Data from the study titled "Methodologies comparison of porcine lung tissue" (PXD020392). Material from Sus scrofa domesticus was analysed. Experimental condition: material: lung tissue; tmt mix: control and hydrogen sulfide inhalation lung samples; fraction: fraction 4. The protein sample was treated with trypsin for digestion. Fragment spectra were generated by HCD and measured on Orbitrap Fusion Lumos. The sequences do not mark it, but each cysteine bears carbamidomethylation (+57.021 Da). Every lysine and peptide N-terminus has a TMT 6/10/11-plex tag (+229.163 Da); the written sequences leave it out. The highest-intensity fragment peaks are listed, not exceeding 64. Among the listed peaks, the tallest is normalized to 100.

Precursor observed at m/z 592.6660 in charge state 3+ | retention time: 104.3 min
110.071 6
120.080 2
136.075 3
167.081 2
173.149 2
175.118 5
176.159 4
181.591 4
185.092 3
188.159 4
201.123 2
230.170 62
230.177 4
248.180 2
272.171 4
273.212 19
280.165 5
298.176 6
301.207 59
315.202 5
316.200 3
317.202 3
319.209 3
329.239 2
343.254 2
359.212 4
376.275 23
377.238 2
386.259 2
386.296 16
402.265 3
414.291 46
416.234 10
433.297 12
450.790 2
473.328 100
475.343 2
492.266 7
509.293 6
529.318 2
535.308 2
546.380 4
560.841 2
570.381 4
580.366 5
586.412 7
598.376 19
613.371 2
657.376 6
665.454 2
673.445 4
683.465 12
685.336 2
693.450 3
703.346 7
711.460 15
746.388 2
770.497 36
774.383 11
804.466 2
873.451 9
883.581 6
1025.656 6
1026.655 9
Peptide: EENTAVVEEIGK - very likely
Modifications: only the fixed ones | Theoretical neutral mass: 1774.9718 Da | Mass error: +2.4 ppm | Explained intensity: 22% | Measured neutral mass: 1774.976 Da
Matched peaks:
  230.17 whole tag
  376.28 y1
  433.30 y2
  774.38 b5
  873.45 b6
  703.35 b4
  546.38 y3
  359.21 b1
  746.39 a5
  685.34 b4-H2O
  804.47 y5
Another precursor seems to contribute: ALPSIPK, 2+, precursor 592.39. Ions: b2 414.29, y2 473.33, y3 586.41, b4 598.38, y4 673.45, b5 711.46, y5 770.50, y6 883.58